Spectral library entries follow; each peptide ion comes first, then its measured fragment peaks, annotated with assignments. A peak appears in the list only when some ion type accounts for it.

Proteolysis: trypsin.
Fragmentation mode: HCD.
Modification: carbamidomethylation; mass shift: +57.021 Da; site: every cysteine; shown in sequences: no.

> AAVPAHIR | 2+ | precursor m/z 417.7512
70.0660  24% [imm(P)]; 72.0817  100% [imm(V)]; 86.0972  17% [imm(L/I)]; 110.0718  15% [imm(H)]; 115.0871  11% [a2]
141.1024  6% [internal PA-CO]; 143.0817  22% [b2]; 143.1184  2% [internal AV-CO]; 158.0927  1% [y1-NH3]; 169.0973  5% [internal PA]
169.1340  2% [internal VP-CO]; 171.1125  1% [internal AV]; 175.1193  16% [y1]; 197.1287  7% [internal VP]; 242.1502  4% [b3]
248.6531  2% [y4 2+]; 251.1505  2% [internal HI]; 288.2022  4% [y2]; 297.1799  39% [y5 2+]; 306.1562  6% [internal PAH]
346.7132  2% [y6 2+]; 408.2328  2% [y3-NH3]; 425.2619  9% [y3]; 496.2997  10% [y4]; 576.3256  5% [y5-NH3]
593.3522  61% [y5]; 692.4189  3% [y6]
Confidence in the match: 99%

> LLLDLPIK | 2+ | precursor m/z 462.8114
70.0660  6% [imm(P)]; 84.0814  2% [imm(K-NH3)]; 86.0972  100% [imm(L/I)]; 129.1025  3% [y1-H2O]; 130.0864  2% [y1-NH3]
147.1129  7% [y1]; 183.1494  6% [internal LP-CO]; 199.1806  36% [a2]; 201.1240  1% [internal LD-CO]; 211.1443  5% [internal LP]
227.1754  10% [b2]; 229.1194  2% [internal LD]; 260.1978  1% [y2]; 324.2288  1% [internal LPI]; 326.1718  1% [internal DLP]
339.2404  1% [y3-H2O]; 342.2013  3% [internal LLD]; 357.2498  23% [y3]; 439.2555  3% [internal LDLP]; 470.3340  11% [y4]
585.3621  5% [y5]; 698.4450  18% [y6]; 811.5298  5% [y7]
Confidence in the match: 99%

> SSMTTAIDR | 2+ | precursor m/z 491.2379
74.0609  6% [imm(T)]; 86.0972  19% [imm(L/I)]; 88.0401  5% [imm(D)]; 104.0534  100% [imm(M)]; 147.0766  29% [a2]
157.0608  4% [b2-H2O]; 158.0927  3% [y1-NH3]; 175.0716  21% [b2]; 175.1194  38% [y1]; 205.1010  6% [internal MT-CO]
215.0853  4% [internal MT-H2O]; 233.0959  7% [internal MT]; 273.1198  5% [y2-NH3]; 288.1017  10% [b3-H2O]; 290.1457  5% [y2]
306.1122  3% [b3]; 386.2000  4% [y3-NH3]; 389.1497  3% [b4-H2O]; 395.2000  6% [y7-H2O 2+]; 403.2299  11% [y3]
474.2680  24% [y4]; 575.3153  39% [y5]; 676.3629  50% [y6]; 789.3925  3% [y7-H2O]; 807.4043  19% [y7]
Confidence in the match: 99%

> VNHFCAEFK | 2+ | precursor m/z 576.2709
84.0451  20% [imm(E-H2O)]; 84.0815  67% [imm(K-NH3)]; 87.0561  11% [imm(N)]; 101.1078  6% [imm(K)]; 102.0555  44% [imm(E)]
110.0718  62% [imm(H)]; 120.0811  52% [imm(F)]; 129.1026  100% [y1-H2O]; 130.0865  46% [y1-NH3]; 133.0435  8% [imm(C(cam))]
147.1130  80% [y1]; 214.1189  19% [b2]; 294.1812  24% [y2]; 334.1494  9% [b3-NH3]; 351.1744  7% [b3]
469.7167  25% [y7 2+]; 801.3543  10% [y6]; 938.4364  6% [y7]
Confidence in the match: 95%